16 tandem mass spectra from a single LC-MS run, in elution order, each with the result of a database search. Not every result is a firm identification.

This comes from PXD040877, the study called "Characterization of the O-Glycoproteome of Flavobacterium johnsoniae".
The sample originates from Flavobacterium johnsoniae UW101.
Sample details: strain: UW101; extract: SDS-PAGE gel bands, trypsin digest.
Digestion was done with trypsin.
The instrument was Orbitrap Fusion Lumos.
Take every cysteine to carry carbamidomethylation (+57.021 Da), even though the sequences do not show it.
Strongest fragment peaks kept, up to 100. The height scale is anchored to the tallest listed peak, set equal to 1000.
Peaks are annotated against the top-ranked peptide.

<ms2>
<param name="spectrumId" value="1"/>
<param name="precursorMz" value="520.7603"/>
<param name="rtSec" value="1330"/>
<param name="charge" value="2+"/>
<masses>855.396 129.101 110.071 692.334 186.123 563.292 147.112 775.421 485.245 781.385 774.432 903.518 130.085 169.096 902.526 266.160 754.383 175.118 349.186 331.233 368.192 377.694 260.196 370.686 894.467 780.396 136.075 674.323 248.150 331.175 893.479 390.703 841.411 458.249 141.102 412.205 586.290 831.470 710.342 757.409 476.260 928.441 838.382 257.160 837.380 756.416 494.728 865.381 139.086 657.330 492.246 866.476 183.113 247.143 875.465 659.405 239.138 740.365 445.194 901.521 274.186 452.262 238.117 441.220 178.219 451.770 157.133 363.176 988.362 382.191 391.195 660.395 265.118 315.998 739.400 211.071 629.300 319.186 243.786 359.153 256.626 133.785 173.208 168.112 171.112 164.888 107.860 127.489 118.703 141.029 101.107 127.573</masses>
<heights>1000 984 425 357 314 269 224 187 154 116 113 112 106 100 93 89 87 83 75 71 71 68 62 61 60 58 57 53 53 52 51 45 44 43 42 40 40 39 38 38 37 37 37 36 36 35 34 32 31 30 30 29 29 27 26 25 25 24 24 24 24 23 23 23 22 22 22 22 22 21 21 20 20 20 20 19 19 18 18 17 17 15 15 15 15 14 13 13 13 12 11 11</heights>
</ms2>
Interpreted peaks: 101.107 -> Imm-K | 136.075 -> Imm-Y | 168.112 -> b2-H2O | 169.096 -> b2-NH3 | 175.118 -> y1 | 186.123 -> b2 | 257.160 -> y2-NH3 | 274.186 -> y2 | 331.175 -> b3-H2O | 349.186 -> b3 | 458.249 -> y3-H2O | 476.260 -> y3 | 492.246 -> y7^2 | 563.292 -> y4 | 674.323 -> y5-H2O | 692.334 -> y5 | 837.380 -> y6-H2O | 838.382 -> y6-H2O iso1 | 855.396 -> y6
Putative IDs:
  GKYESW[Oxidation]VR | fairly confident
Modifications: oxidation on W6; Matched intensity: 37%; Cleavages seen: 7 of 7

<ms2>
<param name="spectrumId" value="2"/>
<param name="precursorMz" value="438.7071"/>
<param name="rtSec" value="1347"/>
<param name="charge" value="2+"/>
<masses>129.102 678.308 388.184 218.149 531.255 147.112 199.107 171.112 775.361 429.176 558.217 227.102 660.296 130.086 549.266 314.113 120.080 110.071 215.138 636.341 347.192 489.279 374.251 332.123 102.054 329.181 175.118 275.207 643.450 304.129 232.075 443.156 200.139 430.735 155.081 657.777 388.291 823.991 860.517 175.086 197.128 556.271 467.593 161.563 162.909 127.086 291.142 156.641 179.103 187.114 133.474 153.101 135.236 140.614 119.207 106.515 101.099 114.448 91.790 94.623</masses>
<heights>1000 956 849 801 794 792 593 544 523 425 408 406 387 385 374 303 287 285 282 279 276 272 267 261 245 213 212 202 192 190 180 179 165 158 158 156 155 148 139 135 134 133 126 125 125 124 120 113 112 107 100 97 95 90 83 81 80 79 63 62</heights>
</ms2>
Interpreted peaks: 102.054 -> Imm-E | 129.102 -> y1-H2O | 130.086 -> y1-NH3 | 147.112 -> y1 | 171.112 -> a2 | 199.107 -> b2 | 200.139 -> y2-H2O | 218.149 -> y2 | 227.102 -> internal PE | 304.129 -> internal EW[Oxidation]-CO | 314.113 -> internal EW[Oxidation]-H2O | 329.181 -> y3-H2O | 332.123 -> internal EW[Oxidation] | 347.192 -> y3 | 388.184 -> y6^2 | 429.176 -> internal PEW[Oxidation] | 531.255 -> y4-H2O | 549.266 -> y4 | 558.217 -> internal PEW[Oxidation]E | 660.296 -> y5-H2O | 678.308 -> y5 | 775.361 -> y6
Putative IDs:
  TPEW[Oxidation]EAK | fairly confident
Modifications: oxidation on W4; Matched intensity: 66%; Cleavages seen: 6 of 6

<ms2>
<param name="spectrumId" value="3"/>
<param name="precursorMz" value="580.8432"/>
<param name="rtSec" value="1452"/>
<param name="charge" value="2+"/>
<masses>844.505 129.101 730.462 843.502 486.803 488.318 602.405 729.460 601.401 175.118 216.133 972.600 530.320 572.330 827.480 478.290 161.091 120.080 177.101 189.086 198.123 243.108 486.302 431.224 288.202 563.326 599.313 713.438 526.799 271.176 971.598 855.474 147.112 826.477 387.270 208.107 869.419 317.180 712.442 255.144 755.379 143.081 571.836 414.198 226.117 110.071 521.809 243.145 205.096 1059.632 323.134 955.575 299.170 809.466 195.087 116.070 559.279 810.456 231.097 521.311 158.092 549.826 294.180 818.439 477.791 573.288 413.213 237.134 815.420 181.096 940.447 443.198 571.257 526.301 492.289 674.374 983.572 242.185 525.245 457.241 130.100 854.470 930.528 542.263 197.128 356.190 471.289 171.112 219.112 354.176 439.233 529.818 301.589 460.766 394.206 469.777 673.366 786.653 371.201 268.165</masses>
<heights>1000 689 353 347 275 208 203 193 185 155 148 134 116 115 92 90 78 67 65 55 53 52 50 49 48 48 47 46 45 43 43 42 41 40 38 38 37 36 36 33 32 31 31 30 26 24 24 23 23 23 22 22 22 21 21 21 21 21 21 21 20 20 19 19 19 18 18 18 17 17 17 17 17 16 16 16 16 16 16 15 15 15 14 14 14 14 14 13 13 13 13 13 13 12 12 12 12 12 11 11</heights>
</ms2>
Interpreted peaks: 158.092 -> y1-NH3 | 161.091 -> a2 | 175.118 -> y1 | 189.086 -> b2 | 271.176 -> y2-NH3 | 288.202 -> y2 | 299.170 -> b3-H2O | 317.180 -> b3 | 356.190 -> internal NQI | 371.201 -> internal KNQ | 387.270 -> y3 | 413.213 -> b4-H2O | 414.198 -> b4-NH3 | 431.224 -> b4 | 457.241 -> internal NQIT | 471.289 -> y4-NH3 | 477.791 -> y8-NH3^2 | 478.290 -> y8-NH3^2 iso1 | 486.302 -> y8^2 | 486.803 -> y8^2 iso1 | 488.318 -> y4 | 529.818 -> y9^2 | 530.320 -> y9^2 iso1 | 559.279 -> b5 | 601.401 -> y5 | 602.405 -> y5 iso1 | 729.460 -> y6 | 730.462 -> y6 iso1 | 826.477 -> y7-NH3 | 827.480 -> y7-NH3 iso1 | 843.502 -> y7 | 844.505 -> y7 iso1 | 854.470 -> b8-H2O | 855.474 -> b8-H2O iso1 | 971.598 -> y8 | 972.600 -> y8 iso1
Putative IDs:
  TSKNQITVLR at M+1 | confident
Modifications: none; Matched intensity: 63%; Cleavages seen: 9 of 9

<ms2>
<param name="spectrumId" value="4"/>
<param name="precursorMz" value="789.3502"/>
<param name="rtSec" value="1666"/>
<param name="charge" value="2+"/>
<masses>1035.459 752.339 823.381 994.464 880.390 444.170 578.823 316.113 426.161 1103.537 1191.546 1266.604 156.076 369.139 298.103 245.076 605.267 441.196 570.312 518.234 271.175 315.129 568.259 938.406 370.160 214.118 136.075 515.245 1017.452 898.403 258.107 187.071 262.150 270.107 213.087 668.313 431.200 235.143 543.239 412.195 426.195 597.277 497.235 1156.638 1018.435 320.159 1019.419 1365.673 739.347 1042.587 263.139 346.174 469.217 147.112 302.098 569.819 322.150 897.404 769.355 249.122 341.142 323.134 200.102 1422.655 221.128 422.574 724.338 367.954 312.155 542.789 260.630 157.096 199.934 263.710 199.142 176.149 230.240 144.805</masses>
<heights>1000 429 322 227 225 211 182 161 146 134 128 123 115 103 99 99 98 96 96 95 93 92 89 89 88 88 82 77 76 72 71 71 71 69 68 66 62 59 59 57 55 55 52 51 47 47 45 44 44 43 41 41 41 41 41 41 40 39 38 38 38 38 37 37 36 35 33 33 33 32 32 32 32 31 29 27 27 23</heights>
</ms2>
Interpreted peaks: 156.076 -> y1 | 157.096 -> internal GV | 187.071 -> internal DA | 200.102 -> internal AAG | 213.087 -> internal PD | 245.076 -> b2 | 258.107 -> internal DAA | 298.103 -> b3-H2O | 312.155 -> internal VPD | 315.129 -> internal DAAG | 316.113 -> b3 | 322.150 -> internal PSH | 369.139 -> b4-H2O | 412.195 -> y7^2 | 426.161 -> b5-H2O | 431.200 -> y3 | 444.170 -> b5 | 469.217 -> internal PSHF | 515.245 -> a6 | 518.234 -> y9^2 | 543.239 -> b6 | 568.259 -> y4 | 597.277 -> internal PSHFQ | 605.267 -> internal PDAPSH | 752.339 -> y6 | 823.381 -> y7 | 938.406 -> y8 | 1017.452 -> y9-H2O | 1018.435 -> y9-NH3 | 1035.459 -> y9 | 1191.546 -> y11
Putative IDs:
  EDAAGVPDAPSHFQH | confident
Modifications: none; Matched intensity: 58%; Cleavages seen: 11 of 14

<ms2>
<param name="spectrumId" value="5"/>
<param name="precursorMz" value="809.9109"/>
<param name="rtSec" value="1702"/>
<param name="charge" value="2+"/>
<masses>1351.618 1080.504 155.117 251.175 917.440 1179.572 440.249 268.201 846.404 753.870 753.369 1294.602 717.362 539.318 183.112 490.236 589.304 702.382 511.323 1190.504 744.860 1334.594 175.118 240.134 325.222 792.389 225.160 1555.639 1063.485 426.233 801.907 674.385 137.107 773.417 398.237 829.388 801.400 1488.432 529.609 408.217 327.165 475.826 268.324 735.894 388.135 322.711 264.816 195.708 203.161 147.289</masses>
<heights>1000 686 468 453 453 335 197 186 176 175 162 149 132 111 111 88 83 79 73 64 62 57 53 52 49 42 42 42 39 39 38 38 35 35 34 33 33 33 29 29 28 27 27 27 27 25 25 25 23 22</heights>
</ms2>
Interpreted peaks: none made
Putative IDs: no confident match

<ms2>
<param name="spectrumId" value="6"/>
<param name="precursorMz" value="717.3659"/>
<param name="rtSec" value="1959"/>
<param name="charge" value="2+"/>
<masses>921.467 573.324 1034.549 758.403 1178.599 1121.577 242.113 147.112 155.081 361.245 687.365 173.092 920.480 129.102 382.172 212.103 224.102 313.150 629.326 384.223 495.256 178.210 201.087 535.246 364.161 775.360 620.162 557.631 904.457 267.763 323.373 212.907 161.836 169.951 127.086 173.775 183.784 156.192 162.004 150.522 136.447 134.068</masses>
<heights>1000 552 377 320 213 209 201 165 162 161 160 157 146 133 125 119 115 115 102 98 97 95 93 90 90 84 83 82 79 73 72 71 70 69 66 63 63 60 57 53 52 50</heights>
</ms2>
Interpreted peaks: 127.086 -> internal GP-CO | 129.102 -> y1-H2O | 147.112 -> y1 | 155.081 -> internal GP | 212.103 -> internal NP | 224.102 -> internal PGS-H2O | 242.113 -> internal PGS | 313.150 -> b4 | 361.245 -> y3 | 382.172 -> b5-H2O | 495.256 -> b6-H2O | 573.324 -> y5 | 629.326 -> y12-H2O^2 | 687.365 -> y6 | 758.403 -> y7 | 921.467 -> y8 | 1034.549 -> y9 | 1121.577 -> y10 | 1178.599 -> y11
Putative IDs:
  TGPGSIYANPN[Deamidated]TLK | confident
Modifications: deamidation on N11; Matched intensity: 70%; Cleavages seen: 9 of 13

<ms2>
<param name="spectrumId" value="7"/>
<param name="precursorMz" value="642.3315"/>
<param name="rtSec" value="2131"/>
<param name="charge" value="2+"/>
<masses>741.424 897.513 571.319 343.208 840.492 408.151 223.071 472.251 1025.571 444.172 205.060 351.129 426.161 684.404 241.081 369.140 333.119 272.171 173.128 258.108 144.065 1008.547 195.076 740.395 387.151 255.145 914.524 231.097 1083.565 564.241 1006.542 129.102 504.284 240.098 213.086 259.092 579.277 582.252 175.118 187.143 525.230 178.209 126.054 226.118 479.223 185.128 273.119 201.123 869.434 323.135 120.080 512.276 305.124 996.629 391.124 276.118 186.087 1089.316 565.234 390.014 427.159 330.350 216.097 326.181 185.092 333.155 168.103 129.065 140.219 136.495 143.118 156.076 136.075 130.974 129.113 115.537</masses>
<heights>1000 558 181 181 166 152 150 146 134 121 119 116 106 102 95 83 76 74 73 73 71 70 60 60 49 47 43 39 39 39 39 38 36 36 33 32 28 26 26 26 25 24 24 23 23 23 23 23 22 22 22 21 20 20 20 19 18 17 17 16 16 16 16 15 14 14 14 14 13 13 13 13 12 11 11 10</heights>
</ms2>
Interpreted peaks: 129.113 -> Imm-R | 144.065 -> a1 | 175.118 -> y1 | 186.087 -> internal QG | 216.097 -> internal SQ | 231.097 -> a2 | 241.081 -> b2-H2O | 255.145 -> y2-NH3 | 259.092 -> b2 | 272.171 -> y2 | 273.119 -> internal SQG | 326.181 -> y3-NH3 | 343.208 -> y3 | 369.140 -> b3-H2O | 387.151 -> b3 | 426.161 -> b4-H2O | 444.172 -> b4 | 472.251 -> y4 | 504.284 -> y10-H2O^2 | 525.230 -> b5-H2O | 571.319 -> y5 | 582.252 -> b6-H2O | 684.404 -> y6 | 741.424 -> y7 | 840.492 -> y8 | 897.513 -> y9 | 1008.547 -> y10-NH3 | 1025.571 -> y10
Putative IDs:
  [Acetyl]-ESQGVGLVEAPR | fairly confident
Modifications: acetylation on the N-terminus; Matched intensity: 67%; Cleavages seen: 10 of 11

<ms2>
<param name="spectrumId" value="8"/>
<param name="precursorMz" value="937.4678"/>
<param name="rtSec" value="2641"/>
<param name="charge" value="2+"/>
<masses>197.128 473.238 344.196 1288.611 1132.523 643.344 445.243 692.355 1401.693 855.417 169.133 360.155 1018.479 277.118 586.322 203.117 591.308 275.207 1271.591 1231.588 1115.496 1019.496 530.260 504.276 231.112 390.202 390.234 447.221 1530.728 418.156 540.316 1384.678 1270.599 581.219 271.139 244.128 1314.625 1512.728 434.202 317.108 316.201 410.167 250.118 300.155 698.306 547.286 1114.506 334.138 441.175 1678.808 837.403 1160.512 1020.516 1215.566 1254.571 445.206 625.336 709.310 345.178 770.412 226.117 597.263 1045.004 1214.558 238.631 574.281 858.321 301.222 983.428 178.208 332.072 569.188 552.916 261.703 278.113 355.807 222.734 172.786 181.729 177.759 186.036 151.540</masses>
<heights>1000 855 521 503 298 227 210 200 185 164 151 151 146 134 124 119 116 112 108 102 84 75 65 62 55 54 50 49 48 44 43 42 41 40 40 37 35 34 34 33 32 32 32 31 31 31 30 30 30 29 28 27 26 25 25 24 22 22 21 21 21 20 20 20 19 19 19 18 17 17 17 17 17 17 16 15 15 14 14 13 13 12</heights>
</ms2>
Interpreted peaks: 169.133 -> a2 | 197.128 -> b2 | 244.128 -> internal DK | 250.118 -> internal NY-CO | 271.139 -> internal GVN | 275.207 -> y2 | 277.118 -> internal FE | 278.113 -> internal NY | 300.155 -> internal ELG | 316.201 -> a3 | 317.108 -> internal SND | 334.138 -> internal GFE | 344.196 -> b3 | 390.202 -> internal FEL | 390.234 -> y3 | 418.156 -> internal TSND | 434.202 -> internal GVNY | 441.175 -> internal NYY | 445.206 -> internal SNDK | 445.243 -> a4 | 447.221 -> internal GFEL | 473.238 -> b4 | 504.276 -> y4 | 574.281 -> y5-NH3 | 586.322 -> b5 | 591.308 -> y5 | 625.336 -> b6-H2O | 643.344 -> b6 | 692.355 -> y6 | 837.403 -> y7-H2O | 855.417 -> y7 | 1018.479 -> y8 | 1114.506 -> y9-H2O | 1115.496 -> y9-NH3 | 1132.523 -> y9 | 1214.558 -> y10-NH3 | 1215.566 -> y10-NH3 iso1 | 1231.588 -> y10 | 1270.599 -> y11-H2O | 1271.591 -> y11-NH3 | 1288.611 -> y11 | 1384.678 -> y12-NH3 | 1401.693 -> y12 | 1512.728 -> y13-H2O | 1530.728 -> y13
Putative IDs:
  [Delta:H(2)C(2)]-IGFELGVNYYTSNDKK | fairly confident
Modifications: an acetaldehyde adduct on the N-terminus; Matched intensity: 84%; Cleavages seen: 13 of 15

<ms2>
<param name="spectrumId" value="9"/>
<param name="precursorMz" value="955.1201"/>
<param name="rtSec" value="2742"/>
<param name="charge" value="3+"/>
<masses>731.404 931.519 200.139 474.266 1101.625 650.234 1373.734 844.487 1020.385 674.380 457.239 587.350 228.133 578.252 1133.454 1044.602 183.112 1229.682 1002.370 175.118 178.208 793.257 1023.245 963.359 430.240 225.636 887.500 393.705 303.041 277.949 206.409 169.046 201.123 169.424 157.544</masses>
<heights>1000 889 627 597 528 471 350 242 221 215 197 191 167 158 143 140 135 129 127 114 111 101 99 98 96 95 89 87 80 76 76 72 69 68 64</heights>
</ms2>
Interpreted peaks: 175.118 -> y1 | 183.112 -> internal LS-H2O | 200.139 -> a2 | 201.123 -> internal LS | 228.133 -> b2 | 457.239 -> y4-NH3 | 474.266 -> y4 | 587.350 -> y5 | 650.234 -> b6 | 674.380 -> y6 | 731.404 -> y7 | 844.487 -> y8 | 931.519 -> y9 | 963.359 -> b9 | 1002.370 -> b10-H2O | 1020.385 -> b10 | 1044.602 -> y10 | 1101.625 -> y11 | 1229.682 -> y12 | 1373.734 -> y14
Putative IDs:
  NIPDADPESGLGSNVGSQGLSIGSLPTTR and an aluminium ion in place of three protons (+23.958 Da), position not fixed by the fragments | fairly confident

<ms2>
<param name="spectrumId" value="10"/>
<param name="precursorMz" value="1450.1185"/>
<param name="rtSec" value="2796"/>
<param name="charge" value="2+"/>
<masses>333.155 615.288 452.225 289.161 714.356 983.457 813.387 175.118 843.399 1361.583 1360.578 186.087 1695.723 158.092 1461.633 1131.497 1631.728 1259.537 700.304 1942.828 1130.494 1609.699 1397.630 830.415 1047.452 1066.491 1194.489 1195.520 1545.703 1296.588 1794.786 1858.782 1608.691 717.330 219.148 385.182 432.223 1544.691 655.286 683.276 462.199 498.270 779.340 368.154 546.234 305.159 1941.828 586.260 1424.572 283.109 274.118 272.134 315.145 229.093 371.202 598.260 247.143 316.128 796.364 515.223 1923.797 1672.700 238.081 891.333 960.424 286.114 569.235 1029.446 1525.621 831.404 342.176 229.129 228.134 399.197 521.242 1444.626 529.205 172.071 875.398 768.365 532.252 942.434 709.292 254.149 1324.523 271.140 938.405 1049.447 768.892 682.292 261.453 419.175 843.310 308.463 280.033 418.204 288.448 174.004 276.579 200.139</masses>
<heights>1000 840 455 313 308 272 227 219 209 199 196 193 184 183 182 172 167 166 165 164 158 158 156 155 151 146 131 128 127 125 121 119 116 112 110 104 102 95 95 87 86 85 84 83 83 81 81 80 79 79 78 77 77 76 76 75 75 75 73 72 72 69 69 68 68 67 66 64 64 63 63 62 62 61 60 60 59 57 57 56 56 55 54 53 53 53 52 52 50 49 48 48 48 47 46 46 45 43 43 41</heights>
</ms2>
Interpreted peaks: 158.092 -> a2 | 172.071 -> internal GN | 175.118 -> y1 | 186.087 -> b2 | 200.139 -> internal NI-CO | 219.148 -> internal FV-CO | 228.134 -> internal NI | 229.093 -> internal NN | 247.143 -> internal FV | 271.140 -> internal VGN | 272.134 -> y2-NH3 | 286.114 -> internal GNN | 289.161 -> y2 | 305.159 -> a3 | 315.145 -> b3-H2O | 316.128 -> b3-NH3 | 333.155 -> b3 | 342.176 -> internal NNI | 385.182 -> internal VGNN | 399.197 -> internal GNNI | 418.204 -> internal FVGN | 432.223 -> b4 | 452.225 -> y3 | 586.260 -> b6-NH3 | 598.260 -> y4-NH3 | 615.288 -> y4 | 700.304 -> b7-NH3 | 714.356 -> y5 | 717.330 -> b7 | 813.387 -> b8-NH3 | 830.415 -> b8 | 843.399 -> y6 | 960.424 -> b9-NH3 | 1194.489 -> y9 | 1424.572 -> y11 | 1525.621 -> y12 | 1672.700 -> y13
Putative IDs:
  NAFVGNNIM[Oxidation]YSFTTEM[Dioxidation]GMEVYYNR | tentative
  NAFVGNNIM[Oxidation]YSFTTEMGM[Dioxidation]EVYYNR | doubtful
Localization is not certain.

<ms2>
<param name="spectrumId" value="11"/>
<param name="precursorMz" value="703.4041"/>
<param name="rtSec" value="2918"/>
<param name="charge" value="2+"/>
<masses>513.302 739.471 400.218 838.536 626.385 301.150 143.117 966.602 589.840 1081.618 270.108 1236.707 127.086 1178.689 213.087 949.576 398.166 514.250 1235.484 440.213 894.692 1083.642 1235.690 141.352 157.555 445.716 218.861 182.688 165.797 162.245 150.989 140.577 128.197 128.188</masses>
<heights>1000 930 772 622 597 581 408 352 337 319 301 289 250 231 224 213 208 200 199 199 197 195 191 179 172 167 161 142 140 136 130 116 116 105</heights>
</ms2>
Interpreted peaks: 143.117 -> a2 | 213.087 -> internal PD | 270.108 -> internal GPD | 301.150 -> y3 | 398.166 -> internal GPDQ | 400.218 -> y4 | 440.213 -> b5 | 513.302 -> y5 | 589.840 -> y11^2 | 626.385 -> y6 | 739.471 -> y7 | 838.536 -> y8 | 949.576 -> y9-NH3 | 966.602 -> y9 | 1081.618 -> y10 | 1235.690 -> y12
Putative IDs:
  GLGPDQVLILVN[Ammonia-loss]GK | leaning

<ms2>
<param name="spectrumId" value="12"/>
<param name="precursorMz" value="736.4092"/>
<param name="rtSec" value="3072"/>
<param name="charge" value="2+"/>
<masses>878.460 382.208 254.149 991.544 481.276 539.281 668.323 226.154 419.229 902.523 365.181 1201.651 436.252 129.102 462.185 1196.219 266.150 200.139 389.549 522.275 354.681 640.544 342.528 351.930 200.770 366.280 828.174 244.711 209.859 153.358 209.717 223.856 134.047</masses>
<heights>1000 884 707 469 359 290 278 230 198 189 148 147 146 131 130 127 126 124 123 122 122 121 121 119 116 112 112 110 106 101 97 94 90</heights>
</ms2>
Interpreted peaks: 129.102 -> y1-H2O | 226.154 -> a2 | 254.149 -> b2 | 365.181 -> b3-NH3 | 382.208 -> b3 | 481.276 -> b4 | 539.281 -> y5 | 668.323 -> y6 | 878.460 -> y8 | 991.544 -> y9 | 1201.651 -> y11-NH3
Putative IDs:
  [Delta:H(2)C(2)]-INQVLPLEGFSTK | fairly confident
Modifications: an acetaldehyde adduct on the N-terminus; Matched intensity: 63%; Cleavages seen: 6 of 12

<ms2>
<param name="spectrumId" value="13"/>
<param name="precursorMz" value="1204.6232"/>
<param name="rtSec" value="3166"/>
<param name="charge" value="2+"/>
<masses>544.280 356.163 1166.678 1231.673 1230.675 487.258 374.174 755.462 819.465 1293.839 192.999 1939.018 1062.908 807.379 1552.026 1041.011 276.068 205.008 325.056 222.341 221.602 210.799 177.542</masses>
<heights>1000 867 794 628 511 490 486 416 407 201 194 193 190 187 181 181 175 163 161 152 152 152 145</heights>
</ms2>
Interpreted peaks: 356.163 -> b3-H2O | 374.174 -> b3 | 487.258 -> b4 | 544.280 -> b5 | 755.462 -> y7-CH4SO | 819.465 -> y7 | 1166.678 -> y12-CH4SO | 1230.675 -> y12 | 1231.673 -> y12 iso1
Putative IDs:
  [Acetyl]-ISMLGFDSVSVPATAAPM[Oxidation]TITLK | doubtful

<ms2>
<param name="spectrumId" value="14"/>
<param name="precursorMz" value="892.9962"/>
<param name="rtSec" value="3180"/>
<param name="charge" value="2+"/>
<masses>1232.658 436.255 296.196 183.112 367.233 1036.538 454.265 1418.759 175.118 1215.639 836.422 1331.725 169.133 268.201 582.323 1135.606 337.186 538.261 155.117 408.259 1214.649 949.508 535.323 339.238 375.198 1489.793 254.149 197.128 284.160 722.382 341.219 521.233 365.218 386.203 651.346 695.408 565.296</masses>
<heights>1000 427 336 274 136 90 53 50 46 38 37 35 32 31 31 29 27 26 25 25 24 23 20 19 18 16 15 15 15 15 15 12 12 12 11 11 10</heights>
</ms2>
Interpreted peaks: 155.117 -> a2 | 169.133 -> internal VP-CO | 175.118 -> y1 | 183.112 -> b2 | 197.128 -> internal VP | 268.201 -> a3 | 284.160 -> internal SVP | 296.196 -> b3 | 339.238 -> a4 | 367.233 -> b4 | 375.198 -> y3 | 386.203 -> internal SLNA | 436.255 -> b5-H2O | 454.265 -> b5 | 521.233 -> y4-NH3 | 535.323 -> b6-H2O | 538.261 -> y4 | 582.323 -> internal PVSLNA | 651.346 -> y5 | 722.382 -> y6 | 836.422 -> y7 | 949.508 -> y8 | 1036.538 -> y9 | 1135.606 -> y10 | 1214.649 -> y11-H2O | 1215.639 -> y11-NH3 | 1232.658 -> y11 | 1331.725 -> y12 | 1418.759 -> y13 | 1489.793 -> y14
Putative IDs:
  [Delta:H(2)C(2)]-VGLASVPVSLNAIYAER | fairly confident
Modifications: an acetaldehyde adduct on the N-terminus; Matched intensity: 96%; Cleavages seen: 14 of 16

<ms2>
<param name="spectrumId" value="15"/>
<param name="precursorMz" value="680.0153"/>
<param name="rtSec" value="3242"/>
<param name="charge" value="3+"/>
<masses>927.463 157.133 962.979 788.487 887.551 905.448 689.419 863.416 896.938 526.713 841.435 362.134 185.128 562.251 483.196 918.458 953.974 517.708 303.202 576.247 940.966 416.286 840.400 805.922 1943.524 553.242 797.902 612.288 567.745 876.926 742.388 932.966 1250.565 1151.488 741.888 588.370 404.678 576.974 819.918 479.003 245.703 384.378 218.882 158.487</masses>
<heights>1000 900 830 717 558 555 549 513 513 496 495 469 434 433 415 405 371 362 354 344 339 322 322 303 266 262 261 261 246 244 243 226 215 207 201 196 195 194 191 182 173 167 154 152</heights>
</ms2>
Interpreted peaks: 157.133 -> a2 | 185.128 -> b2 | 303.202 -> y3 | 416.286 -> y4 | 588.370 -> y6 | 689.419 -> y7 | 741.888 -> y14^2 | 742.388 -> y14^2 iso1 | 788.487 -> y8 | 805.922 -> y15^2 | 841.435 -> y16^2 | 887.551 -> y9 | 918.458 -> y18-H2O^2 | 927.463 -> y18^2 | 953.974 -> y19-H2O^2 | 962.979 -> y19^2 | 1151.488 -> b11 | 1250.565 -> b12
Putative IDs:
  LAGDAQELESVVVTTALGVK plus a calcium ion in place of two protons (+37.947 Da), site not determined | fairly confident

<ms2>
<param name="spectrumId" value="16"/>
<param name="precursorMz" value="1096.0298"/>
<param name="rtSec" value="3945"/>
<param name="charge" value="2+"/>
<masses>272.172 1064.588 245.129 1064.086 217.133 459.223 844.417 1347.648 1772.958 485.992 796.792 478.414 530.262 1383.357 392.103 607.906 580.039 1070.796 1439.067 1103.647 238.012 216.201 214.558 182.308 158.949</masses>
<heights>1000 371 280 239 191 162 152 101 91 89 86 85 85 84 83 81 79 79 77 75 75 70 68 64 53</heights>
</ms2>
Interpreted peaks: 217.133 -> a2 | 245.129 -> b2 | 272.172 -> y2 | 459.223 -> b4 | 530.262 -> b5 | 844.417 -> b8 | 1347.648 -> b12
Putative IDs:
  [Delta:H(2)C(2)]-FAVDASNLFNEIGLTEGDPR | tentative